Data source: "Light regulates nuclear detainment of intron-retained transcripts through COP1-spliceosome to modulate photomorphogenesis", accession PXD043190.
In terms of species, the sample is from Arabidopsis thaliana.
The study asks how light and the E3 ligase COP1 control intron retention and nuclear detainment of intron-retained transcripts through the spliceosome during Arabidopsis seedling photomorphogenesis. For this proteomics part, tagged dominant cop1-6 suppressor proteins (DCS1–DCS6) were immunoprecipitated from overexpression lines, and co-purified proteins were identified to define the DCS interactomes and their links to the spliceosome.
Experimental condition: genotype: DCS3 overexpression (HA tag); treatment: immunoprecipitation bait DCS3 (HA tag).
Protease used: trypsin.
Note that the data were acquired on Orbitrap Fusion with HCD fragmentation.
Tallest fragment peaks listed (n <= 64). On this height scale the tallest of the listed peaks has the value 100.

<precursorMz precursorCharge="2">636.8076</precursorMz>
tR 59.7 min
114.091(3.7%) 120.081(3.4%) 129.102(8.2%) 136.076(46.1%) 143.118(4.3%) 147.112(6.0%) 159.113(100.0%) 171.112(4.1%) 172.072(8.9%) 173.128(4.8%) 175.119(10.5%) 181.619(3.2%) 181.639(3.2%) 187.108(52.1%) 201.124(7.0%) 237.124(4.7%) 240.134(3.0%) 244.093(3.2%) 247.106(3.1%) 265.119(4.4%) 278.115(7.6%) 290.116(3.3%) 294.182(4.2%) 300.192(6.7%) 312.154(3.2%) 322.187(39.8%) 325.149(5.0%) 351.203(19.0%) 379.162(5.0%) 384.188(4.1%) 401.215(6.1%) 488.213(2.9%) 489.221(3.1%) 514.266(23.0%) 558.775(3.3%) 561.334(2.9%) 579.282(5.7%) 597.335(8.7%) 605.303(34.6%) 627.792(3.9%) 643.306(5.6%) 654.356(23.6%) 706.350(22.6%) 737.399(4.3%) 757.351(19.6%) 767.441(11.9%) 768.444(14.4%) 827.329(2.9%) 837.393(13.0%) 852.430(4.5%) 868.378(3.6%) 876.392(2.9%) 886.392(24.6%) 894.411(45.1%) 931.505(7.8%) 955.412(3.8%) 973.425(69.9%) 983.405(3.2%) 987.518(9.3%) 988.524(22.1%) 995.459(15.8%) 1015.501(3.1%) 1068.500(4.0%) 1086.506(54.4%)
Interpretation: SVLSENEYGFK, 0.99
Modified residues: none; Theoretical neutral mass: 1271.6034 Da; Explained intensity: 54%; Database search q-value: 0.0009; Residues whose order the peaks leave open: S1-V2
Assignments: 159.11 = a2 | 973.43 = y8 | 1086.51 = y9 | 187.11 = b2 | 136.08 = imm Y | 886.39 = y7 | 514.27 = y4 | 757.35 = y6 | 351.20 = y3 | 129.10 = y1-H2O | 201.12 = int(LS) | 300.19 = b3 | 147.11 = y1 | 643.31 = y5 | 173.13 = int(LS-CO) | 294.18 = y2 | 1068.50 = y9-H2O | 955.41 = y8-H2O | 868.38 = y7-H2O | 120.08 = imm F | 244.09 = int(EN)